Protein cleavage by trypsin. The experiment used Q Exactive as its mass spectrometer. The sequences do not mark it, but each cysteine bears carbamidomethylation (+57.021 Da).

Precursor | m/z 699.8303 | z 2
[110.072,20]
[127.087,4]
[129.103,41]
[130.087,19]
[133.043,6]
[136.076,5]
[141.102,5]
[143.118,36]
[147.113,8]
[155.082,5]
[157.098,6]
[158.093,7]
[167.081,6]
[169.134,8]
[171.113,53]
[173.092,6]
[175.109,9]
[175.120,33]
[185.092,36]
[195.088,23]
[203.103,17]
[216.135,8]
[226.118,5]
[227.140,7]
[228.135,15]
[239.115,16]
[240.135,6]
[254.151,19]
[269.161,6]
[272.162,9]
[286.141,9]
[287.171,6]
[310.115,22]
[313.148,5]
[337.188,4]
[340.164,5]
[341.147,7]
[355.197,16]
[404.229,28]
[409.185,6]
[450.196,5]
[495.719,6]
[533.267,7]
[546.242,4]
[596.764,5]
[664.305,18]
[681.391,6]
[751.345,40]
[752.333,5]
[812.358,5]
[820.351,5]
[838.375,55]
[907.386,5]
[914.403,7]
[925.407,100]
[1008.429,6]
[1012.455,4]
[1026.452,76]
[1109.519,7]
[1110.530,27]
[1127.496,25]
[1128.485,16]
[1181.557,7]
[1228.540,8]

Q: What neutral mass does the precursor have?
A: Result 1397.646 Da; calc: (m/z − 1.00728) × 2.

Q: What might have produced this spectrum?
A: VATTTSSSMEAASR (near certain)

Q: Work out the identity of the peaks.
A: 143.118 (a(2)); 155.082 (AT-18 internal); 158.093 (y(1)-17); 171.113 (b(2)); 173.092 (AT internal); 175.109 (TT-28 internal); 175.120 (y(1)); 185.092 (TT-18 internal); 203.103 (TT internal); 254.151 (b(3)-18); 272.162 (b(3)); 355.197 (b(4)-18); 404.229 (y(4)); 533.267 (y(5)); 664.305 (y(6)); 751.345 (y(7)); 820.351 (y(8)-18); 838.375 (y(8)); 907.386 (y(9)-18); 925.407 (y(9)); 1008.429 (y(10)-18); 1026.452 (y(10)); 1127.496 (y(11)); 1228.540 (y(12))

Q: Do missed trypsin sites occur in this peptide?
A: Missed sites: 0.

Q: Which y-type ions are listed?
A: y1, y4, y5, y6, y7, y8, y9, y10, y11 and y12.

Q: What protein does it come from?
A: Uncharacterized protein (NCU05786, Q7S5Q7), residues 2 to 15.

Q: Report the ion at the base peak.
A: The peak at m/z 925.407 is y(9): the last 9 residues (SSSMEAASR), charge 1+.